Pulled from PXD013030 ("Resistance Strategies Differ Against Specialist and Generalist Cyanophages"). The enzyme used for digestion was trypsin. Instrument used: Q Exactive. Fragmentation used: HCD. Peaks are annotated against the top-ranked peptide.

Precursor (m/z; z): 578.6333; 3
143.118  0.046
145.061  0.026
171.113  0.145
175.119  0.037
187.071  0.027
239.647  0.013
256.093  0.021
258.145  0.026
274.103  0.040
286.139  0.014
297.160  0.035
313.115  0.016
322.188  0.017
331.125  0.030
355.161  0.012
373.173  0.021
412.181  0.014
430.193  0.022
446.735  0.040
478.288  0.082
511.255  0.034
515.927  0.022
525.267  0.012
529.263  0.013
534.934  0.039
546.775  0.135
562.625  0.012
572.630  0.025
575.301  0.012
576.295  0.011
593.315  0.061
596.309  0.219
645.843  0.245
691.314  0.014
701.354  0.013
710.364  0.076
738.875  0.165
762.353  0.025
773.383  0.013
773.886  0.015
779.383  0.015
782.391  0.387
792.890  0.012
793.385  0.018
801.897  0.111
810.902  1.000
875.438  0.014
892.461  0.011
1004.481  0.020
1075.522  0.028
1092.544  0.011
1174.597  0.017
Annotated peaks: {"y15++": 810.902, "y14++": 782.391, "y11++": 645.843, "y10++": 596.309, "y13++": 738.875, "b2+": 171.113, "y9++": 546.775, "y15-H2O++": 801.897, "y3+": 478.288, "y12++": 710.364, "y4+": 593.315, "a2+": 143.118, "y7++": 446.735, "internal SGE": 274.103, "y1+": 175.119, "y4++": 297.160, "y8++": 511.255, "internal GSGE": 331.125, "y9-NH3+": 1075.522, "internal GE": 187.071, "internal GS": 145.061, "b3+": 258.145, "y6-NH3+": 762.353, "parent-H2O+++": 572.630, "internal SGEV": 373.173, "internal SGE-H2O": 256.093, "y8-NH3+": 1004.481, "y2+": 322.188, "y14-H2O++ M+1": 773.886, "y6+": 779.383, "y7-NH3+": 875.438, "internal GEV": 286.139, "y5-NH3+": 691.314, "y3++": 239.647, "y14-H2O++": 773.383, "y12-H2O++": 701.354, "y4-H2O+": 575.301, "b6-H2O+": 525.267, "y9+": 1092.544, "y7+": 892.461}
Call: IGSGEVVAELADDRFR, 99%
Modified residues: none
Chemical formula: C74H120N22O26
Calculated monoisotopic mass: 1732.8744 Da
Precursor error: +2.1 ppm
Explained intensity: 94%
Backbone bonds with an ion: 14 of 15
Observed mass: 1732.878 Da